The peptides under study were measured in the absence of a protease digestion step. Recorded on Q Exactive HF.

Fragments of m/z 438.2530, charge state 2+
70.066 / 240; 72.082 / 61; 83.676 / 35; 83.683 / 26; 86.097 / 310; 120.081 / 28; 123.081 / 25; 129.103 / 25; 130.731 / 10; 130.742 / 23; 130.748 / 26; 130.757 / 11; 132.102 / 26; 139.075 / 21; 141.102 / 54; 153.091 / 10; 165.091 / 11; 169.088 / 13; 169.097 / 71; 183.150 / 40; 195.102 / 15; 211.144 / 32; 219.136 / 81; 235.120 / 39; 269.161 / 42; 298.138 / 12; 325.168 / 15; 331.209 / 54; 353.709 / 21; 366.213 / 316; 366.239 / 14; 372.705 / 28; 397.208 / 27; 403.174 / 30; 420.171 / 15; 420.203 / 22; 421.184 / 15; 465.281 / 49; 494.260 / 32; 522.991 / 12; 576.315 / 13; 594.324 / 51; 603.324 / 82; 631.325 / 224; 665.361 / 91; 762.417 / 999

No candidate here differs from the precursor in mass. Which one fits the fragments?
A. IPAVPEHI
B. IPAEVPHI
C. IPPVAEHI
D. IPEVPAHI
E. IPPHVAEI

B

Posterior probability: 99%
Fragment matches:
ion	m/z
y1	132.102
y2	269.161
y3	366.213
y4	465.281
y5	594.324
y6	665.361
y7	762.417
b2	211.144
b7²⁺	372.705
y5-H2O	576.315
a2	183.150
internal-PA-CO	141.102
internal-PA	169.097
internal-PH	235.120
internal-PAE	298.138
internal-PAEV	397.208
internal-PAEVP	494.260
imm P	70.066
imm V	72.082
imm L/I	86.097